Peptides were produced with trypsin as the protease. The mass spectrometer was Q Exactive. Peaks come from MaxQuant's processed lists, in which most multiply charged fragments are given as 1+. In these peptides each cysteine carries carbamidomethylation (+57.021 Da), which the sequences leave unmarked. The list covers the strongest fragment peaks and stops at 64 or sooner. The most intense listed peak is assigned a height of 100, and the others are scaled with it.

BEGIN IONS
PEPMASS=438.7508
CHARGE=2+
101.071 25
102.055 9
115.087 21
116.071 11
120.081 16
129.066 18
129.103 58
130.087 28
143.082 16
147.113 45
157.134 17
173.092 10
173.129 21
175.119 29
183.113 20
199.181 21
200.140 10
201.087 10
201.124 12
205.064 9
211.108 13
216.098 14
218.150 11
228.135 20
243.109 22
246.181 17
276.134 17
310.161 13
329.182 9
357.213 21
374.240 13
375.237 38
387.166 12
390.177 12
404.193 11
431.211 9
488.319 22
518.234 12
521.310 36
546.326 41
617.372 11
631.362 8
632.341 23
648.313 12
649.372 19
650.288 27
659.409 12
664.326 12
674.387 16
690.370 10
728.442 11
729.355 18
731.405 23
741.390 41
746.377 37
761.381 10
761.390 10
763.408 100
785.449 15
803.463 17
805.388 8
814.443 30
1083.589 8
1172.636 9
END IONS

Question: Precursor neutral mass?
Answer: In daltons, 875.487, from (m/z − 1.00728) × 2.

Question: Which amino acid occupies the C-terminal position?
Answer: Lysine, written K.

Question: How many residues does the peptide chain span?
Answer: 7 residues.

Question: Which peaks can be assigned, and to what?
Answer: 147.113 y1 +K, 246.181 y2 +V, 374.240 y3 +Q, 521.310 y4 +F, 649.372 y5 +Q, 763.408 y6 +N, 228.135 b2 +IN, 129.103 y1-H2O, 130.087 y1-NH3, 357.213 y3-NH3, 632.341 y5-NH3, 746.377 y6-NH3, 211.108 b2-NH3, 200.140 a2, 390.177 internal NQF, 404.193 internal QFQ, 518.234 internal NQFQ, 101.071 Imm-Q, 120.081 Imm-F

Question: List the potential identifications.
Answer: INQFQVK
Assignment confidence: 99%